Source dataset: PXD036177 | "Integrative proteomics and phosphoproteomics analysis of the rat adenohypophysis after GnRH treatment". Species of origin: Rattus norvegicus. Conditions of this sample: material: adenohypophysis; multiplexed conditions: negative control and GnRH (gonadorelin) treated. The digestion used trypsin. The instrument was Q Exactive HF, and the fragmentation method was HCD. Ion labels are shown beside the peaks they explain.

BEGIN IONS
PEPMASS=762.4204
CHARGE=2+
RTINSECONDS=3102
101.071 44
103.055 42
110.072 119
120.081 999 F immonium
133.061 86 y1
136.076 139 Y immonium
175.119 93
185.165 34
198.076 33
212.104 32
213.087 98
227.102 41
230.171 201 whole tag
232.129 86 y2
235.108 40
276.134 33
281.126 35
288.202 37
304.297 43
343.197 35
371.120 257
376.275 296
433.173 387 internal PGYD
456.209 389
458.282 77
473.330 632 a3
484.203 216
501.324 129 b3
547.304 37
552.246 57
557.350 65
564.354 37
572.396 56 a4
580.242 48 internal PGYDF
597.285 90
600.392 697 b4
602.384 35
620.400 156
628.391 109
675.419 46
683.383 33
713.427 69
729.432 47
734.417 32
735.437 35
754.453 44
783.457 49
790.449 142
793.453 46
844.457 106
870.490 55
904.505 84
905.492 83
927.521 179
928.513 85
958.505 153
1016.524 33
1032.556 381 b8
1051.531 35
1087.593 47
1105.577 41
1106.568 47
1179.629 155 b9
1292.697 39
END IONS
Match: (+229.16)-GTIVPGYDFLVN
Reliability: confident
PTMs: a TMT 6/10/11-plex tag on the N-terminus | Elemental formula: C69[13C]4H111N14[15N]O20 | Share of listed intensity explained: 49% | Bond coverage: 6 of 11 | Order not fixed by the main ion series: G1-I3, P5-D8